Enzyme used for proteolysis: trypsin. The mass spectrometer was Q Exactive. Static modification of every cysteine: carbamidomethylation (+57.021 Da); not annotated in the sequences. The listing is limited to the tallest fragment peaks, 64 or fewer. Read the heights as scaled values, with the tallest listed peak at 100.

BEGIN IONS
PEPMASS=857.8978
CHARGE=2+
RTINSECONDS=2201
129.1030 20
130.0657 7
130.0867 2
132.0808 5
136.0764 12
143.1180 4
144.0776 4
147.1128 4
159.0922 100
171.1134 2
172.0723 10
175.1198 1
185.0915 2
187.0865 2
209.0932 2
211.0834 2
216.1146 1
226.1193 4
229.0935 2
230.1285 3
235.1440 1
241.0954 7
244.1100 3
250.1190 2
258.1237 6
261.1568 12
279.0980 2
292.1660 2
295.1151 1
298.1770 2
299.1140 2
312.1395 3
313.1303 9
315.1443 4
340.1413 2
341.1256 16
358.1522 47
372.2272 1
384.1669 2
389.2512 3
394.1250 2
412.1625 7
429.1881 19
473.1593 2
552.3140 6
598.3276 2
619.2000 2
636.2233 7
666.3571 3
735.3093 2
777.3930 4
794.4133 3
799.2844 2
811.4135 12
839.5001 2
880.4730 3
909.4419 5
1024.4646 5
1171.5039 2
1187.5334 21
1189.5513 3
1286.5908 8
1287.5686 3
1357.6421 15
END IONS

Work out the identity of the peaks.
147.1128 is y1 +K | 261.1568 is y2 +N | 389.2512 is y3 +K | 552.3140 is y4 +Y | 666.3571 is y5 +N | 794.4133 is y6 +Q | 909.4419 is y7 +D | 1024.4646 is y8 +D | 1187.5334 is y9 +Y | 1286.5908 is y10 +V | 1357.6421 is y11 +A | 172.0723 is b2 +NG | 358.1522 is b3 +W | 429.1881 is b4 +A | 129.1030 is y1-H2O | 130.0867 is y1-NH3 | 372.2272 is y3-NH3 | 777.3930 is y6-NH3 | 340.1413 is b3-H2O | 341.1256 is b3-NH3 | 412.1625 is b4-NH3 | 144.0776 is a2 | 143.1180 is int(AV-CO) | 171.1134 is int(AV) | 216.1146 is int(GW-CO) | 230.1285 is int(WA-CO) | 244.1100 is int(GW) | 258.1237 is int(WA) | 279.0980 is int(YD) | 292.1660 is int(YK) | 315.1443 is int(GWA) | 394.1250 is int(YDD) | 473.1593 is int(DDQN) | 136.0764 is imm Y | 159.0922 is imm W

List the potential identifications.
NGWAVYDDQNYKNK
ID confidence: 0.99

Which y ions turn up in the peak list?
y1, y2, y3, y4, y5, y6, y7, y8, y9, y10 and y11.